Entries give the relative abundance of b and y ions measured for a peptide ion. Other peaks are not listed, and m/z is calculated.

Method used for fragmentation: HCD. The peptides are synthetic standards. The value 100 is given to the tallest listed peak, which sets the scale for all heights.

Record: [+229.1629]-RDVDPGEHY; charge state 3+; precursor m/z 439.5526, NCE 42
-----
• 182.08:12 <y1>
• 193.64:5 <b1++>
• 251.15:41 <b2++>
• 300.69:5 <b3++>
• 319.14:9 <y2>
• 358.20:100 <b4++>
• 406.73:6 <b5++>
• 435.24:10 <b6++>
• 499.76:6 <b7++>
• 501.30:5 <b2>
• 600.37:4 <b3>
• 602.26:2 <y5>
• 715.39:23 <b4>
• 869.47:5 <b6>
-----

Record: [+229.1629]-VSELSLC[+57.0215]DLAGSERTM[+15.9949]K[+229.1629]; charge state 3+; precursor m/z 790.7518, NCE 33
-----
• 329.24:40 <b1>
• 376.28:20 <y1>
• 545.31:40 <b3>
• 619.34:100 <y9++>
• 658.40:20 <b4>
• 745.43:20 <b5>
• 1021.51:20 <y16++>
• 1133.57:60 <b8>
-----

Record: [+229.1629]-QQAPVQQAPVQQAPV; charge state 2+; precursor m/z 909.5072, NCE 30
-----
• 215.14:84 <y2>
• 286.18:11 <y3>
• 358.23:5 <b1>
• 414.23:2 <y4>
• 486.29:12 <b2>
• 542.29:2 <y5>
• 557.32:47 <b3>
• 654.38:2 <b4>
• 738.41:7 <y7>
• 753.45:25 <b5>
• 809.45:3 <y8>
• 881.50:20 <b6>
• 1009.56:36 <b7>
• 1080.60:100 <b8>
• 1177.65:1 <b9>
• 1276.72:16 <b10>
• 1404.78:6 <b11>
• 1532.84:6 <b12>
• 1603.88:10 <b13>
-----

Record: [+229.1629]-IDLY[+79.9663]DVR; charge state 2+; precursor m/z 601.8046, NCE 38
-----
• 175.12:20 <y1>
• 274.19:100 <y2>
• 343.25:9 <b1>
• 458.28:18 <b2>
• 571.37:8 <b3>
• 745.33:7 <y5>
• 814.39:4 <b4>
• 860.35:4 <y6>
• 929.42:33 <b5>
• 1028.49:3 <b6>
-----

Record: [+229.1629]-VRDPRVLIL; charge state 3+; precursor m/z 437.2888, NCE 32
-----
• 132.10:15 <y1>
• 243.17:9 <b2++>
• 245.19:4 <y2>
• 300.69:100 <b3++>
• 329.24:2 <b1>
• 427.26:4 <b5++>
• 476.80:3 <b6++>
• 533.34:12 <b7++>
• 589.88:4 <b8++>
• 600.37:15 <b3>
• 710.49:50 <y6>
-----

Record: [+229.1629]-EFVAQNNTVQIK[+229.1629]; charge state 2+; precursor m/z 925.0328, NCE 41
-----
• 359.21:100 <b1>
• 376.28:54 <y1>
• 489.36:27 <y2>
• 506.28:96 <b2>
• 587.34:1 <y8++>
• 605.35:62 <b3>
• 617.42:23 <y3>
• 676.39:36 <b4>
• 716.49:9 <y4>
• 804.45:17 <b5>
• 817.53:4 <y5>
• 918.49:9 <b6>
• 931.58:3 <y6>
• 1032.53:7 <b7>
• 1045.62:3 <y7>
• 1133.58:5 <b8>
• 1173.68:1 <y8>
• 1232.65:2 <b9>
• 1244.72:1 <y9>
• 1360.71:1 <b10>
-----